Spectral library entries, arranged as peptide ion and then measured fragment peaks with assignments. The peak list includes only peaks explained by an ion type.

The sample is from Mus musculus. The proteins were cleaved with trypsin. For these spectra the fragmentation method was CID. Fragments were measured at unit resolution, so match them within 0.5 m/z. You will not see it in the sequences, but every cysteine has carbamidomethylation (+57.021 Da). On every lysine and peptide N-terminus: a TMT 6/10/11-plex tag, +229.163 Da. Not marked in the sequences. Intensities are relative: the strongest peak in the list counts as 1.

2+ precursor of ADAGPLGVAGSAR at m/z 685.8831
416.13 = 0.524 (b2)
487.13 = 0.084 (b3)
544.13 = 0.086 (b4)
676.81 = 1.000 (precursor-H2O++)
713.20 = 0.122 (y8-NH3)
754.24 = 0.060 (b6)
811.21 = 0.083 (b7)
827.35 = 0.101 (y9)
884.22 = 0.166 (y10)
910.25 = 0.128 (b8)
955.28 = 0.591 (y11)
956.31 = 0.074 (y11 iso1)
981.39 = 0.090 (b9)
1070.33 = 0.100 (y12)
Estimated confidence: almost certain

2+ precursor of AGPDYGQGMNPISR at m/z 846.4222
273.19 = 0.037 (a1)
301.21 = 0.068 (b1)
472.13 = 0.098 (y4)
473.13 = 0.022 (y4 iso1)
569.08 = 0.039 (y5-NH3)
570.15 = 0.935 (b4)
571.18 = 0.080 (b4 iso1)
586.12 = 0.033 (y5)
717.16 = 0.018 (y6)
733.17 = 0.066 (b5)
734.01 = 0.015 (b5 iso1)
774.14 = 0.070 (y7)
775.32 = 0.020 (y7 iso1)
790.11 = 0.042 (b6)
837.15 = 0.132 (precursor-H2O++)
918.22 = 0.084 (b7)
959.29 = 0.105 (y9)
960.33 = 0.013 (y9 iso1)
975.18 = 0.030 (b8)
1106.24 = 0.076 (b9)
1107.31 = 0.022 (b9 iso1)
1122.30 = 1.000 (y10)
1123.46 = 0.179 (y10 iso1)
1220.47 = 0.243 (b10)
1334.42 = 0.075 (y12)
1335.46 = 0.020 (y12 iso1)
1391.45 = 0.170 (y13)
1392.45 = 0.055 (y13 iso1)
1430.46 = 0.042 (b12)
1517.42 = 0.042 (b13)
1518.31 = 0.024 (b13 iso1)
Estimated confidence: almost certain

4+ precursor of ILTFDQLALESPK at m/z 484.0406
237.13 = 1.000 (y2++)
280.83 = 0.388 (y3++)
345.20 = 0.078 (y4++)
376.17 = 0.211 (y1)
401.70 = 0.264 (y5++)
428.36 = 0.385 (a2 or y6-H2O++)
437.44 = 0.990 (y6++)
456.22 = 0.166 (b2)
457.30 = 0.053 (b2 iso1)
473.23 = 0.667 (y2)
493.92 = 0.389 (y7++)
530.95 = 0.953 (b7++)
548.81 = 0.157 (y8-H2O++)
557.75 = 0.802 (y8++)
560.22 = 0.150 (y3)
566.41 = 0.391 (b8++)
615.39 = 0.421 (y9++)
623.24 = 0.243 (b9++)
687.47 = 0.617 (b10++)
688.78 = 0.173 (y10++)
704.25 = 0.191 (b4)
705.12 = 0.057 (b4 iso1)
731.06 = 0.624 (b11++)
Estimated confidence: almost certain

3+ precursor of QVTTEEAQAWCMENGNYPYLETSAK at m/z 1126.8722
764.27 = 0.154 (y5)
877.07 = 0.114 (y6)
917.17 = 0.072 (b6)
982.72 = 0.185 (b15++)
1003.13 = 0.092 (y15++)
1096.23 = 0.185 (y16++)
1112.38 = 0.125 (b17-H2O++)
1116.20 = 0.197 (b8)
1137.70 = 1.000 (y8)
1187.30 = 0.183 (b9)
1188.40 = 0.075 (b9 iso1)
1231.28 = 0.090 (y19++)
1242.27 = 0.076 (b19-H2O++)
1300.39 = 0.150 (y9)
1301.39 = 0.075 (y9 iso1)
1307.88 = 0.089 (b20++)
1373.56 = 0.372 (b10)
1374.44 = 0.221 (b10 iso1)
1492.95 = 0.100 (b24-H2O++)
1533.47 = 0.080 (b11)
1664.55 = 0.108 (b12)
1793.51 = 0.103 (b13)
Estimated confidence: almost certain

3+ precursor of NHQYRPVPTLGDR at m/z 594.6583
175.04 = 0.041 (y1)
305.23 = 0.027 (b3++)
344.15 = 0.021 (b1)
464.76 = 0.188 (b5++)
481.18 = 0.033 (b2)
562.76 = 0.199 (b7++)
588.72 = 0.273 (precursor-H2O+++)
609.11 = 0.031 (b3)
658.12 = 0.089 (y6)
659.10 = 0.013 (y6 iso1)
661.75 = 0.047 (b9++)
719.80 = 0.043 (y12++)
746.85 = 0.045 (b11++)
804.43 = 1.000 (b12++)
854.37 = 0.185 (y8)
Estimated confidence: almost certain